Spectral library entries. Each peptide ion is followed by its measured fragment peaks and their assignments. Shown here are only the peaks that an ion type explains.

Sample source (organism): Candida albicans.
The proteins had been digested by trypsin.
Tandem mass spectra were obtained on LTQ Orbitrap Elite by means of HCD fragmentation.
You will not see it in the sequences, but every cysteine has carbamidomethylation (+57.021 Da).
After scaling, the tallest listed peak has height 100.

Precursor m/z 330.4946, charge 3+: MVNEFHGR
102.056 20 Imm-E
104.054 47 Imm-M
110.072 100 Imm-H
112.088 14 Imm-R-NH3
120.082 73 Imm-F
158.092 10 y1-NH3
175.120 81 y1
185.106 17 y3(2+)
203.123 31 a2
216.099 11 NE-CO internal
232.142 38 y2
244.094 10 NE internal
314.155 10 y5-H2O(2+)
369.201 36 y3
645.316 16 y5
759.357 12 y6
Est. probability: 0.99

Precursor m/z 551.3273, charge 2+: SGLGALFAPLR
101.072 10 GA-CO internal
120.082 100 Imm-F
129.067 7 GA internal
143.119 6 GL-CO internal
171.114 6 GL internal
175.120 17 y1
242.152 7 LGA internal
368.233 10 y3-NH3
385.258 8 y3
456.294 15 y4
603.365 33 y5
716.450 23 y6
787.490 9 y7
844.510 31 y8
Est. probability: 0.99

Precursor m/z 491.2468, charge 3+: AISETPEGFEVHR
102.056 8 Imm-E
110.072 11 Imm-H
120.082 32 Imm-F
157.135 100 a2
171.114 10 TP-CO internal
173.130 14 IS-CO internal
175.120 26 y1
185.130 17 b2
189.088 27 SE-CO internal
199.109 18 TP internal
201.124 11 IS internal
217.083 48 SE internal
227.104 13 PE internal
312.180 10 y2
318.131 8 SET internal
411.249 12 y3
485.744 33 y8(2+)
536.270 8 y9(2+)
540.291 11 y4
687.368 10 y5
744.384 40 y6
873.425 22 y7
970.480 39 y8
Est. probability: 0.99